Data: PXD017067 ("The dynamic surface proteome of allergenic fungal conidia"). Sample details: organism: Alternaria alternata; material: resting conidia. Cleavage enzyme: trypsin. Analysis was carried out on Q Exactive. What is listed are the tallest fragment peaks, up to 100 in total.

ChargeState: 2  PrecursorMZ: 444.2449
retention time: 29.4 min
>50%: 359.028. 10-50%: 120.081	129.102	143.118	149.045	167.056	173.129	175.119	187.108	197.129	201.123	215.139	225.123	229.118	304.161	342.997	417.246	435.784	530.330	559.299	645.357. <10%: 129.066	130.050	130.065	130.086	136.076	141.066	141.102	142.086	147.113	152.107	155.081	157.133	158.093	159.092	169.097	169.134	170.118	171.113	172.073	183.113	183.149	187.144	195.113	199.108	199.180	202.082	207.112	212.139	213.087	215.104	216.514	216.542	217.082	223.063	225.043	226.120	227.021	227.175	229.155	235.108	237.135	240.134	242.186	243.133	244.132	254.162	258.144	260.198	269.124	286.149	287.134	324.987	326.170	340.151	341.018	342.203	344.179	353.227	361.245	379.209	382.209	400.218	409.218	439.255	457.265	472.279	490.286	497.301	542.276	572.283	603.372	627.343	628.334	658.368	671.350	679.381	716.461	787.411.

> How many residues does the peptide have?
Number of residues: 7.

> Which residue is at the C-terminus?
Arginine (R).

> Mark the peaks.
158.093 is y_1-NH3 | 175.119 is y_1 | 215.139 is a_2 | 225.123 is b_2-H2O | 243.133 is b_2 | 286.149 is y_2-H2O | 287.134 is y_2-NH3 | 304.161 is y_2 | 340.151 is b_3-H2O | 342.203 is internal LDL | 400.218 is y_3-NH3 | 417.246 is y_3 | 530.330 is y_4 | 627.343 is y_5-H2O | 628.334 is y_5-NH3 | 645.357 is y_5

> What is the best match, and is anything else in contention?
ELDLIER (prob. 85%); alternatively none of these (prob. 15%)

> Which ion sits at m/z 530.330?
m/z 530.330 is due to y_4, that is, the last 4 residues (LIER), charge 1+.

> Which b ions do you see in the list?
b2.